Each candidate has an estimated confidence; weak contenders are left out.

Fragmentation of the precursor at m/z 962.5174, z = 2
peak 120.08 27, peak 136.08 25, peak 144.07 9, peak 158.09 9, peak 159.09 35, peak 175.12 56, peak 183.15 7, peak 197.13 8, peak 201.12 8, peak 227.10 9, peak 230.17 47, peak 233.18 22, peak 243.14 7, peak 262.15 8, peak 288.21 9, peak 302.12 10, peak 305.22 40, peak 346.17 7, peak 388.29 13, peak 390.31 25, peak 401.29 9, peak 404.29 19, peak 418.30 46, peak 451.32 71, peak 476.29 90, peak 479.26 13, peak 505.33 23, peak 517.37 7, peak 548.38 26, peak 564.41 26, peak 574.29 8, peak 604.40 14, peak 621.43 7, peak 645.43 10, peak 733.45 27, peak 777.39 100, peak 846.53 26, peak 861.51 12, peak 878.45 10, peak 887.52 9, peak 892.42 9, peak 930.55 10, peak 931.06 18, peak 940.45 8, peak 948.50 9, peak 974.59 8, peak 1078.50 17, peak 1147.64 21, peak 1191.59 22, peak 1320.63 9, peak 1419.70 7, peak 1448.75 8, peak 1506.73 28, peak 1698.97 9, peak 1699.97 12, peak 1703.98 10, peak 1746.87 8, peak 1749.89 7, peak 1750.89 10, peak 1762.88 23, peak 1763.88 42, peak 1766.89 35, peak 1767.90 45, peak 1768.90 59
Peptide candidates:
  [+304.2071]-LSVEIWDWDLTSR, secure
Chemical formula: C82[13C]7H135N19[15N]2O26 | Precursor mass error: +7.3 ppm | Backbone bonds with an ion: 10 of 12 | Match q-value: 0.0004 | Protein match: Protein kinase C beta type (Prkcb, P68404) | Location: 240-252 | Taxon: Mus musculus | Precursor neutral mass: 1923.020 Da
Explained peaks: 175.12 y1 | 262.15 y2 | 476.29 y4 | 777.39 y6 | 892.42 y7 | 1078.50 y8 | 1191.59 y9 | 1320.63 y10 | 1419.70 y11 | 1506.73 y12 | 418.30 b1 | 505.33 b2 | 604.40 b3 | 733.45 b4 | 846.53 b5 | 1147.64 b7 | 1448.75 b9 | 158.09 y1-NH3 | 346.17 y3-NH3 | 574.29 y5-NH3 | 390.31 a1 | 243.14 internal-EI | 302.12 internal-WD | 159.09 immonium W | 305.22 tag ion

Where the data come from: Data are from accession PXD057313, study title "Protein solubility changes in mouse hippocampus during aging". The sample comes from Mus musculus. Hippocampal tissue fractions run on short gels, in-gel trypsin digestion, TMT18-plex labelling, pooled, basic pH RP fractionation, nano C18 90 min gradient LC-MS/MS on Orbitrap Exploris 480, data-dependent HCD. The digest was prepared with trypsin. Measured on Orbitrap Exploris 480 (HCD).